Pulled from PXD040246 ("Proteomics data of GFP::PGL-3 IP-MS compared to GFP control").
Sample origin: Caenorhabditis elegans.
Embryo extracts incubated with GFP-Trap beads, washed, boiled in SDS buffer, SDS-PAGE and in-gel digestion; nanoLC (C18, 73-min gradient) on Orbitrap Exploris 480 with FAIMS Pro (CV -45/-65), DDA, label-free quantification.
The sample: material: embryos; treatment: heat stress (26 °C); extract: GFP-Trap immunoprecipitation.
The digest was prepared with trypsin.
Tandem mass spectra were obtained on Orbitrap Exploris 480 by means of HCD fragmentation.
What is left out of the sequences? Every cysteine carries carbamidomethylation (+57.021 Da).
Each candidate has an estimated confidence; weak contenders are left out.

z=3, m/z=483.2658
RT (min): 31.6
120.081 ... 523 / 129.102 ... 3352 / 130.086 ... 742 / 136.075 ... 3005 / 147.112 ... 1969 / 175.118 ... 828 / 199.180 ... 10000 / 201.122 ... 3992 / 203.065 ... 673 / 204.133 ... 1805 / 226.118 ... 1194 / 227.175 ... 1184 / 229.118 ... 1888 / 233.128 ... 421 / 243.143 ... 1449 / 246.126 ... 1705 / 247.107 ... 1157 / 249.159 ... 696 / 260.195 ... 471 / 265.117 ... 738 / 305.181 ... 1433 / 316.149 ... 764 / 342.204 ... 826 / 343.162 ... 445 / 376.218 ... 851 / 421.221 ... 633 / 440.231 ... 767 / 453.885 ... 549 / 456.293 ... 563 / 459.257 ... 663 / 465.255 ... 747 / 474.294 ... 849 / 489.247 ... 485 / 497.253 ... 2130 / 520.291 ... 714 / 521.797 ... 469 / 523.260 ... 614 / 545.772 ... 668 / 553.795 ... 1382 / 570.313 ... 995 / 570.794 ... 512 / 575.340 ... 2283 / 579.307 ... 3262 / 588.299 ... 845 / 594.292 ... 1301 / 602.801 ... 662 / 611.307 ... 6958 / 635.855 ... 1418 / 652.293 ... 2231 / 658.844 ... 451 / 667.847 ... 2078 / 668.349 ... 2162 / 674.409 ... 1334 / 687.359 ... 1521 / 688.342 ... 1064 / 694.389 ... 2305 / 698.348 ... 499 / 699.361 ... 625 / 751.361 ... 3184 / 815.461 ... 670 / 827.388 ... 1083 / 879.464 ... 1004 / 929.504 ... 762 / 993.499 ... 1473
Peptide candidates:
- IIDINKVEM[Oxidation]ATGK (prob. 0.99)
Chemical formula: C62H110N16O21S
Calculated monoisotopic mass: 1446.7752 Da
Error: +0.2 ppm
Precursor neutral mass: 1446.776 Da
Stretches of unproven order: E8-M9
Fragment assignments: y1 = 147.11 | y2 = 204.13 | y3 = 305.18 | y4 = 376.22 | y6 = 652.29 | y7 = 751.36 | y8 = 879.46 | y8++ = 440.23 | y9 = 993.50 | y9++ = 497.25 | y10++ = 553.80 | y11++ = 611.31 | y12++ = 667.85 | b2 = 227.18 | b3 = 342.20 | y1-H2O = 129.10 | y1-NH3 = 130.09 | y5-CH4SO = 459.26 | y6-CH4SO = 588.30 | y8-CH4SO = 815.46 | y9-CH4SO = 929.50 | y9-CH4SO++ = 465.26 | y10-CH4SO++ = 521.80 | y11-CH4SO++ = 579.31 | y11-NH3++ = 602.80 | y12-CH4SO++ = 635.86 | y12-H2O++ = 658.84 | a2 = 199.18 | int. ID-CO = 201.12 | int. ID = 229.12 | int. NK = 243.14 | int. DIN = 343.16 | y12++ isotope = 668.35